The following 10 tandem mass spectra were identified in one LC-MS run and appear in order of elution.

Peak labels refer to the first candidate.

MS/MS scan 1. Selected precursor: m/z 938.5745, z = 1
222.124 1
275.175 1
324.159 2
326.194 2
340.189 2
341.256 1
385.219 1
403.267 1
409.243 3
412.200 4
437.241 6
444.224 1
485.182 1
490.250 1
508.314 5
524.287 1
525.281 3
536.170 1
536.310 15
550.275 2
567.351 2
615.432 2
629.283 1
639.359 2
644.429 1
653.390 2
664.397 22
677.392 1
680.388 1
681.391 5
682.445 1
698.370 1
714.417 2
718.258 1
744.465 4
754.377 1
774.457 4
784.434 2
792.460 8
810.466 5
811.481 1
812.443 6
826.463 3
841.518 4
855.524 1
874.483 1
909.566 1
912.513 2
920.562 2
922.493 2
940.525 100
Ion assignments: y2 +QK at 275.175, y3 +K at 403.267, y5 +LV at 615.432, y6 +E at 744.465, y7 +P at 841.518, b3 +PPE at 324.159, b4 +L at 437.241, b5 +V at 536.310, b6 +K at 664.397, b7 +Q at 792.460, b7-H2O at 774.457, a4 at 409.243, a5 at 508.314, precursor-H2O at 920.562, internal PEL at 340.189, internal LVK at 341.256, internal PELVK at 567.351
Proposed peptides:
#1 PPELVKQK: 0.99

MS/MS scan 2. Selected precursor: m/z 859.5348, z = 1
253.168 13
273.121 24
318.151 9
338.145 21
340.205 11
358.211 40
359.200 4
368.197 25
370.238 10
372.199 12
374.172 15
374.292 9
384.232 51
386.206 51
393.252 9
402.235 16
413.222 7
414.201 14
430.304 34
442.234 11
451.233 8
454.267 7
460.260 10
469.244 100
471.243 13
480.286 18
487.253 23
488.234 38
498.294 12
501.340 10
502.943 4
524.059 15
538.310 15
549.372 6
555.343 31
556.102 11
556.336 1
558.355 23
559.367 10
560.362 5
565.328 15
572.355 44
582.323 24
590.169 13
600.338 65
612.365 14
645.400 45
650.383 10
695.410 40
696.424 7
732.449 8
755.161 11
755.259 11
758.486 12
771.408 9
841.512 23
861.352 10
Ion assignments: y4 at 430.304, y5 +A at 501.340, y6 +G at 558.355, y7 +S at 645.400, y8 +L at 758.486, b4 at 359.200, b6 +AG at 487.253, b7 +L at 600.338, b6-H2O at 469.244, b7-H2O at 582.323, b8-H2O at 695.410, precursor-H2O at 841.512, internal SGAG at 273.121, y6 M+1 at 559.367, y6 M+2 at 560.362, b8-H2O M+1 at 696.424
Proposed peptides:
#1 TLSGAGLLK: 0.99

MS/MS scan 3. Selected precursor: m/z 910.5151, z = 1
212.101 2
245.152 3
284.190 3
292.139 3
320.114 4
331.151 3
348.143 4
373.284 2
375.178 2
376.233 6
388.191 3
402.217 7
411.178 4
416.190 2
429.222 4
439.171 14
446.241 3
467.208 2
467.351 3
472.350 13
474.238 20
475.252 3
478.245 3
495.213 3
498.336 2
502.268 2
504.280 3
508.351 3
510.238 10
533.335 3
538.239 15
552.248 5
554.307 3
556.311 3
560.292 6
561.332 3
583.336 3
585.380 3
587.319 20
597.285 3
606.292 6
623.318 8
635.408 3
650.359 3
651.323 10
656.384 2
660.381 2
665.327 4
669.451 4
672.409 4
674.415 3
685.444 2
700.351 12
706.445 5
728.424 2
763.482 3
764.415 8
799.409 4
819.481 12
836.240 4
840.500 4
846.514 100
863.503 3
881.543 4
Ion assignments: y3 +LLK at 373.284, y4 +V at 472.350, y5 +Y at 635.408, y6 +A at 706.445, y7 +G at 763.482, b4 at 439.171, b5 +V at 538.239, b6 +L at 651.323, b7 +L at 764.415, b3-CH4SO at 212.101, b5-CH4SO at 474.238, b6-CH4SO at 587.319, a4 at 411.178, a5 at 510.238, precursor-CH4SO at 846.514
Proposed peptides:
#1 M[+15.9949]GAYVLLK: 0.99

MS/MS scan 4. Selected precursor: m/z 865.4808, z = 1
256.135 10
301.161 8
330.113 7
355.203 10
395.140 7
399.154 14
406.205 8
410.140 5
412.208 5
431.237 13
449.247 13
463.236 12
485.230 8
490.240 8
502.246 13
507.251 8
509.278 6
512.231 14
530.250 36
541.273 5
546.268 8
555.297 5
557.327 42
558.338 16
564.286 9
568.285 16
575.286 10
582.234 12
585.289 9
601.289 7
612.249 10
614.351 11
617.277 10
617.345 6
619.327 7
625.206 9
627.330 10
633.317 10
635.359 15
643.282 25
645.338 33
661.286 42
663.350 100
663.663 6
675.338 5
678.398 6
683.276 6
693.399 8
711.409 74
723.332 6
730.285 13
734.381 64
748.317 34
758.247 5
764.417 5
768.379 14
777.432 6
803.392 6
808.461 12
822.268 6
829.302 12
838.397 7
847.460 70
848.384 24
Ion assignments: y6 at 557.327, y7 +G at 614.351, y8 +P at 711.409, y9 +P at 808.461, b5 at 406.205, b6 +G at 463.236, b7 +T at 564.286, b8 +V at 663.350, b9 +A at 734.381, y8-H2O at 693.399, b7-H2O at 546.268, b8-H2O at 645.338, a8 at 635.359, precursor-H2O at 847.460, internal PGT at 256.135, internal PGTV at 355.203, internal PGPGTV at 509.278, y6 M+1 at 558.338
Proposed peptides:
#1 GPPGPGTVAL: 0.99

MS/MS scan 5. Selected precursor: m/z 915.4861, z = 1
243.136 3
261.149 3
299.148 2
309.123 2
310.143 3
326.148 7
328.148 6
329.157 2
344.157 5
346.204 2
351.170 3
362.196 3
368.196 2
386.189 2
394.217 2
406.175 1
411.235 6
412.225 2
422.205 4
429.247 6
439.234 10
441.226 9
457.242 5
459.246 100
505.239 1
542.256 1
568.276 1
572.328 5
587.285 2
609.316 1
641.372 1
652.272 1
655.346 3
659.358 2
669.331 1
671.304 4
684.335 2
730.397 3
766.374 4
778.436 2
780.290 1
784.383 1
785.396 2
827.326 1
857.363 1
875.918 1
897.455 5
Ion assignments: y2 +EI at 261.149, y3 +T at 362.196, y4 +P at 459.246, y5 +I at 572.328, y6 +S at 659.358, y7 +A at 730.397, b4 at 344.157, b5 +I at 457.242, b7 +PT at 655.346, b8 +E at 784.383, y2-H2O at 243.136, y4-H2O at 441.226, b4-H2O at 326.148, b5-H2O at 439.234, b8-H2O at 766.374, a5 at 429.247, precursor-H2O at 897.455, internal PTE-H2O at 310.143, internal PTE at 328.148, internal PTE M+1 at 329.157
Proposed peptides:
#1 GQASIPTEI: 0.99

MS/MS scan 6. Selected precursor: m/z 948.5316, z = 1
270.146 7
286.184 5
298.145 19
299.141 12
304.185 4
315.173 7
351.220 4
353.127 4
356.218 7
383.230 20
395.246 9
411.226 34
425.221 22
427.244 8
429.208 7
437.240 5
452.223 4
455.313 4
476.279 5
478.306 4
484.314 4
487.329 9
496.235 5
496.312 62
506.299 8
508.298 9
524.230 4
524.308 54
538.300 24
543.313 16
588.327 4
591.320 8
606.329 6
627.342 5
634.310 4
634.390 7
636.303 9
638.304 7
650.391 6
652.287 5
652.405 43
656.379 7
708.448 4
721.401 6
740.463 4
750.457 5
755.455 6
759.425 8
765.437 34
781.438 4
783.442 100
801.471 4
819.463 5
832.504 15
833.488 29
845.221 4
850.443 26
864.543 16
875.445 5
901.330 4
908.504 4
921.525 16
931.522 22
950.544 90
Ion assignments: y3 +KMF at 425.221, y4 +L at 538.300, b3 +PAE at 298.145, b4 +L at 411.226, b5 +L at 524.308, b6 +K at 652.405, b7 +M at 783.442, b5-H2O at 506.299, b6-H2O at 634.390, b7-H2O at 765.437, a3 at 270.146, a4 at 383.230, a5 at 496.312, a7 at 755.455, internal ELL at 356.218, internal ELLK at 484.314
Proposed peptides:
#1 PAELLKMF: 0.99

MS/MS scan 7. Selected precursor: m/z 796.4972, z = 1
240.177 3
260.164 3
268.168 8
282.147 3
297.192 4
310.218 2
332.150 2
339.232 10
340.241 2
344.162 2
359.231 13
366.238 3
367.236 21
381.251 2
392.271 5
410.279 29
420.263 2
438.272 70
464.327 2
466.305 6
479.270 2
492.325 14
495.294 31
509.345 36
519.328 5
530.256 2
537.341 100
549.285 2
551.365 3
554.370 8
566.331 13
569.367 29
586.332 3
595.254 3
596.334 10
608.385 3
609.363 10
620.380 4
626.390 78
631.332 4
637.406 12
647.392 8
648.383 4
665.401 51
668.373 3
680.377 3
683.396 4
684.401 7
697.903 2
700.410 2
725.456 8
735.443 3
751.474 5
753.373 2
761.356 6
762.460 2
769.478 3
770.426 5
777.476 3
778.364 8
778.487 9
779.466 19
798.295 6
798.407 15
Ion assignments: y2 +QL at 260.164, y3 +V at 359.231, y5 +PI at 569.367, y6 +G at 626.390, y7 +V at 725.456, b5 at 438.272, b6 +V at 537.341, b7 +Q at 665.401, y6-NH3 at 609.363, b5-H2O at 420.263, b6-H2O at 519.328, b7-H2O at 647.392, a5 at 410.279, a6 at 509.345, a7 at 637.406, precursor-H2O at 778.487, precursor-NH3 at 779.466, internal GPI at 268.168, internal PIV at 310.218, internal VGPI at 367.236
Proposed peptides:
#1 AVGPIVQL: 0.99

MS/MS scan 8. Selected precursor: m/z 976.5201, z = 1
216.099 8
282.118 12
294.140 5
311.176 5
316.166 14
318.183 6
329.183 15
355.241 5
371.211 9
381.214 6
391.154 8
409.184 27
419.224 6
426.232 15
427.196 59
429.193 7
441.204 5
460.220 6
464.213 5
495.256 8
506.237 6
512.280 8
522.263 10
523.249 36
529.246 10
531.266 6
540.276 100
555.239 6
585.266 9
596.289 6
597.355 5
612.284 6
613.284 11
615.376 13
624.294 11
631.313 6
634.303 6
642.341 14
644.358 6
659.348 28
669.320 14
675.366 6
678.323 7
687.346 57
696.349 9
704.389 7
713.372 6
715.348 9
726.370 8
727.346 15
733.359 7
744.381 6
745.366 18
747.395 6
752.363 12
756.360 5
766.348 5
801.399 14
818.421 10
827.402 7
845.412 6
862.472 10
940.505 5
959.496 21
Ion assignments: y8 at 862.472, b4 at 427.196, b5 +L at 540.276, b6 +F at 687.346, b7 +G at 744.381, b8 +T at 845.412, y4-H2O at 419.224, y7-H2O at 747.395, b4-H2O at 409.184, b5-H2O at 522.263, b5-NH3 at 523.249, b6-H2O at 669.320, b7-H2O at 726.370, b7-NH3 at 727.346, b8-H2O at 827.402, a5 at 512.280, a6 at 659.348, precursor-NH3 at 959.496, internal SQ at 216.099, internal SQL-H2O at 311.176, internal LFG at 318.183, internal SQL at 329.183, internal PSQL at 426.232
Proposed peptides:
#1 NPSQLFGTL: 0.99

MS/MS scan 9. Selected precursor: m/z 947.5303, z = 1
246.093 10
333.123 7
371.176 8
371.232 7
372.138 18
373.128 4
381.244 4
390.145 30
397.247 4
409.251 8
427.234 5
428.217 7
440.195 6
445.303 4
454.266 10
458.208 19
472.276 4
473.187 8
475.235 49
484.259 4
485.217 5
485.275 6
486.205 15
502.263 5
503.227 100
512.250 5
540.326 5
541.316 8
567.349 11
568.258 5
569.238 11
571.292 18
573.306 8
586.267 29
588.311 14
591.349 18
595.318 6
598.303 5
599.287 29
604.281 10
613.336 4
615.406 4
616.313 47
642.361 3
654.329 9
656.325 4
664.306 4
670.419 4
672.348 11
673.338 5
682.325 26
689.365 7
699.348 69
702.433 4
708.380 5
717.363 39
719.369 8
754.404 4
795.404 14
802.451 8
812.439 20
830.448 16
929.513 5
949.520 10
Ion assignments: y4 at 445.303, y6 +GL at 615.406, y7 +S at 702.433, b2 +NM at 246.093, b3 +S at 333.123, b4 +G at 390.145, b5 +L at 503.227, b6 +I at 616.313, b7 +T at 717.363, b8 +I at 830.448, b4-H2O at 372.138, b5-H2O at 485.217, b5-NH3 at 486.205, b6-H2O at 598.303, b6-NH3 at 599.287, b7-H2O at 699.348, b8-H2O at 812.439, a5 at 475.235, a6 at 588.311, a7 at 689.365, a8 at 802.451, precursor-H2O at 929.513, internal SGLI at 371.232
Proposed peptides:
#1 NMSGLITIV: 0.99

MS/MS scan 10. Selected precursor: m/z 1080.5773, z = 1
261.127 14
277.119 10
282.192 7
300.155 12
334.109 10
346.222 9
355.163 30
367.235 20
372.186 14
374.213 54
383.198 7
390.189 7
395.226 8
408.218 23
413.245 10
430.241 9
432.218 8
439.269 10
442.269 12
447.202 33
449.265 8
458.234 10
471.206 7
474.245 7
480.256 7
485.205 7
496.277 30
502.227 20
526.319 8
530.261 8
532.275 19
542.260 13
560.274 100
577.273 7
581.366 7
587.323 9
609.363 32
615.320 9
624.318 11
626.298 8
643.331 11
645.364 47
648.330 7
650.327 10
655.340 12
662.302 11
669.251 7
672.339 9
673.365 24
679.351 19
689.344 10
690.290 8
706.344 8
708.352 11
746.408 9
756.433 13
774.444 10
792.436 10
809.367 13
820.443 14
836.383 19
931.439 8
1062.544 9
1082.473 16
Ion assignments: y3 +FEL at 408.218, y5 +EI at 650.327, b2 +M[+15.9949]L at 261.127, b3 +I at 374.213, b5 +GE at 560.274, b6 +I at 673.365, b7 +F at 820.443, y6-H2O at 689.344, b4-CH4SO at 367.235, b5-CH4SO at 496.277, b5-H2O at 542.260, b6-CH4SO at 609.363, b6-H2O at 655.340, b7-CH4SO at 756.433, b8-H2O at 931.439, a3 at 346.222, a5 at 532.275, a6 at 645.364, a7 at 792.436, precursor-H2O at 1062.544, internal IGE at 300.155, internal LIGE at 413.245
Proposed peptides:
#1 M[+15.9949]LIGEIFEL: 0.99

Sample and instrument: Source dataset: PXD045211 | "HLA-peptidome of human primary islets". Material from Homo sapiens was analysed. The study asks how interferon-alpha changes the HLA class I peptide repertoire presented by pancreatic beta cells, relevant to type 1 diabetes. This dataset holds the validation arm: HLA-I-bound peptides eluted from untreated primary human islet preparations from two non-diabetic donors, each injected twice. Experimental condition: material: pancreatic islets; clinical group: non-diabetic donor; treatment: none (untreated); extract: HLA class I-bound peptides (W6/32 immunoprecipitation). The experiment did not involve protease digestion of the sample. Instrument for these spectra: timsTOF SCP.